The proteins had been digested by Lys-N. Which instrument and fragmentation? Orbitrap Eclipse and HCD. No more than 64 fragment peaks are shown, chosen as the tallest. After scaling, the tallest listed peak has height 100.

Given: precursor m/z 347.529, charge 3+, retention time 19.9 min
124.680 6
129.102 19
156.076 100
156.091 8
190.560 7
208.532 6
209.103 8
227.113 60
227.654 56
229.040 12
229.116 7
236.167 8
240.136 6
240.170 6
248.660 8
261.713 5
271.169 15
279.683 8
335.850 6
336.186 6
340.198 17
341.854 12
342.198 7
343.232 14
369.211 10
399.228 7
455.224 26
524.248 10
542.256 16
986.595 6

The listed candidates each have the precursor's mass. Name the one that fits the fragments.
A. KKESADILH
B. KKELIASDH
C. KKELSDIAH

C, peptide KKELSDIAH. How many b and y ions match? 2 for A, 3 for B and 6 for C.

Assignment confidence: 0.99
Identified fragments: 129.102 b2(2+); 156.076 y1; 209.103 y2-18; 227.113 y2; 229.116 int(DI); 240.170 b2-17; 340.198 y3; 341.854 parent-17(3+); 369.211 b3-17; 455.224 y4; 524.248 y5-18; 542.256 y5